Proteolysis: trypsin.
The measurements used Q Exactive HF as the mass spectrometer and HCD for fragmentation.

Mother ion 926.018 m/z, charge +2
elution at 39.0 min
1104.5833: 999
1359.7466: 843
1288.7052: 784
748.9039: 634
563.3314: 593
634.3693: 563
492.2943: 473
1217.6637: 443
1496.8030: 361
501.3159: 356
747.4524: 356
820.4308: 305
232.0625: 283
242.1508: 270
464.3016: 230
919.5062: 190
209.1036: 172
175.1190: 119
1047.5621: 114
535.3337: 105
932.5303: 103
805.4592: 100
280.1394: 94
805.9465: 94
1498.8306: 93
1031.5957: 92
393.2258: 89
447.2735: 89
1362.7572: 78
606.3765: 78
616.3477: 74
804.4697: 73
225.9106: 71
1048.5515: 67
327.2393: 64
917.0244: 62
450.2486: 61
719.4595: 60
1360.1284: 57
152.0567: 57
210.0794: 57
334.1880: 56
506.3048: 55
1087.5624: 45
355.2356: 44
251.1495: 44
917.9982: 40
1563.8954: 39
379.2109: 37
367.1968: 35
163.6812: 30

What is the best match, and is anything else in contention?
AGIIHAAIGQVGFDAAAIR
Confidence in the match: 99%

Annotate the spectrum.
175.1190 y1, 209.1036 internal HA, 242.1508 b3, 251.1495 internal IH, 280.1394 internal HAA, 327.2393 a4, 355.2356 b4, 393.2258 internal IHAA, 464.3016 a5, 492.2943 b5, 501.3159 y5, 535.3337 a6, 563.3314 b6, 606.3765 a7, 616.3477 y6, 634.3693 b7, 719.4595 a8, 747.4524 b8, 748.9039 y15^2, 804.4697 b9, 820.4308 y8, 919.5062 y9, 932.5303 b10, 1031.5957 b11, 1047.5621 y10, 1087.5624 y11-NH3, 1104.5833 y11, 1217.6637 y12, 1288.7052 y13, 1359.7466 y14, 1496.8030 y15

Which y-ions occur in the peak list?
y1, y5, y6, y8, y9, y10, y11, y12, y13, y14 and y15.

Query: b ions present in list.
b3, b4, b5, b6, b7, b8, b9, b10 and b11.